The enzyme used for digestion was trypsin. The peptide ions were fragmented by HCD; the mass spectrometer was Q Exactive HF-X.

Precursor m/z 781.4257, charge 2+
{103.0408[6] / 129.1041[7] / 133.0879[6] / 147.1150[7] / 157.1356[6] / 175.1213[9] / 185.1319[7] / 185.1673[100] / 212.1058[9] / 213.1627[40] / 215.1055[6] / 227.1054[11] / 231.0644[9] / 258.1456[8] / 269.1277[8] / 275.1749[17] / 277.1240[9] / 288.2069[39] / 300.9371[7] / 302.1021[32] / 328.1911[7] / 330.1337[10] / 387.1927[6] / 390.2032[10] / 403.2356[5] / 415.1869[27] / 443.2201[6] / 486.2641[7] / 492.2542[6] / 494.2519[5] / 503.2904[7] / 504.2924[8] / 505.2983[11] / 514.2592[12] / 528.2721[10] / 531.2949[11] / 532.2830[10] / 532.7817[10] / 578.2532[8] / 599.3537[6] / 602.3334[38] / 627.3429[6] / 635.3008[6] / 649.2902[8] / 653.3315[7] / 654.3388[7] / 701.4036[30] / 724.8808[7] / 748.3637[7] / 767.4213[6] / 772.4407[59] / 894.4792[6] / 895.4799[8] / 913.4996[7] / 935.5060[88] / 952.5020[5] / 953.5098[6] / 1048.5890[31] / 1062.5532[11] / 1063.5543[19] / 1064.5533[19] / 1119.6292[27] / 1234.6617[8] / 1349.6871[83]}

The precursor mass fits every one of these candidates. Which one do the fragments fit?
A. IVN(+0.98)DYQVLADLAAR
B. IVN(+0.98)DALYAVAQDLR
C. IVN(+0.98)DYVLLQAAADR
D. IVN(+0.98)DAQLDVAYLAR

Best fit: B
The b and y ions that match come to 8 for A, 18 for B, 8 for C and 10 for D.

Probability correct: 99%
Ions assigned: {"internal AL-CO": 157.1356, "y1": 175.1213, "internal AL": 185.1319, "a2": 185.1673, "b2": 213.1627, "internal VN(+0.98)": 215.1055, "internal N(+0.98)D": 231.0644, "y2": 288.2069, "internal N(+0.98)DA": 302.1021, "b3": 328.1911, "internal VN(+0.98)D": 330.1337, "y3": 403.2356, "internal N(+0.98)DAL": 415.1869, "b4": 443.2201, "a5": 486.2641, "b5": 514.2592, "y4": 531.2949, "y5": 602.3334, "b6": 627.3429, "y6": 701.4036, "y13^2+": 724.8808, "y7": 772.4407, "y8": 935.5060, "y9": 1048.5890, "y10": 1119.6292, "y11": 1234.6617, "y12": 1349.6871}